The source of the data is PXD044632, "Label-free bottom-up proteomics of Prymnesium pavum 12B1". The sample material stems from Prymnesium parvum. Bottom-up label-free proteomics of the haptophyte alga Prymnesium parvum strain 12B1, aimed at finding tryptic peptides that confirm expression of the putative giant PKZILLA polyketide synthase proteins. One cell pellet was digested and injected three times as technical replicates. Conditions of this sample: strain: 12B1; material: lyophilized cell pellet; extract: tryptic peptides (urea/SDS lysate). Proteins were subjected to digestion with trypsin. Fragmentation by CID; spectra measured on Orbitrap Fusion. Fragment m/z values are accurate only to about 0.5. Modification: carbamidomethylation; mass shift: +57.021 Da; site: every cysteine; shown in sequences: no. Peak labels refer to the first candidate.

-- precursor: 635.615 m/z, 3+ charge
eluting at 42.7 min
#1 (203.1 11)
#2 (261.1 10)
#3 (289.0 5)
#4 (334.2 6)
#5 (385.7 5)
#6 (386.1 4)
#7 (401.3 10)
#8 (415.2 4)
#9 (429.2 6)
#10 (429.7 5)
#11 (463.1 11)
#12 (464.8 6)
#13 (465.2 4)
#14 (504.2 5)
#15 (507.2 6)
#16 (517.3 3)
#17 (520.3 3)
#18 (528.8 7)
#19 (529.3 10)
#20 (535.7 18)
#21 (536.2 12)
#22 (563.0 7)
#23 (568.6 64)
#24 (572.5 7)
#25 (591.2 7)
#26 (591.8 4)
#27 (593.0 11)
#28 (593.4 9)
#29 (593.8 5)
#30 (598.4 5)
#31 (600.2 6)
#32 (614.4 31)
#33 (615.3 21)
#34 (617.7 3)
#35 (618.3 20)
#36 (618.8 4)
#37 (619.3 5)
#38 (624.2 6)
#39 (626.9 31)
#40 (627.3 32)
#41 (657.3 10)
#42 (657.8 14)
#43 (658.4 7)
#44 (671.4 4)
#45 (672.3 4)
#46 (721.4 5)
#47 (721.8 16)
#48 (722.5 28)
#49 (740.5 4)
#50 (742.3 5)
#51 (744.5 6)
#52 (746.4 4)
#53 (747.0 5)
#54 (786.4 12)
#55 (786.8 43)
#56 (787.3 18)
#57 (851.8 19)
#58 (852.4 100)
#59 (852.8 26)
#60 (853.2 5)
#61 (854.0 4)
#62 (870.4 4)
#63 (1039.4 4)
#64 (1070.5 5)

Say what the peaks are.
289.0 [y2 +NR], 517.3 [y4 +PM], 614.4 [y5 +P], 464.8 [y8(2+) +ASR], 528.8 [y9(2+) +Q], 593.0 [y10(2+) +Q], 657.3 [y11(2+) +E], 721.8 [y12(2+) +E], 786.8 [y13(2+) +E], 852.4 [y14(2+) +M], 203.1 [b2 +AM], 334.2 [b3 +M], 463.1 [b4 +E], 721.4 [b6 +EE], 568.6 [b10(2+) or y14(3+)]

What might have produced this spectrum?
AMMEEEQQASRPPMNR
Probability: 99%

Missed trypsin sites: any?
Zero.

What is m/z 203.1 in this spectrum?
m/z 203.1, ion b2, the first 2 residues (AM), charge 1+.

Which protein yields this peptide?
Signal recognition particle SRP54 subunit M-domain domain-containing protein (AB1Y20_005042, A0AB34J5D7), residues 199 to 214.

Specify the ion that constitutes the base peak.
The signal at m/z 852.4 corresponds to y14(2+), namely the last 14 residues (MEEEQQASRPPMNR), charge 2+.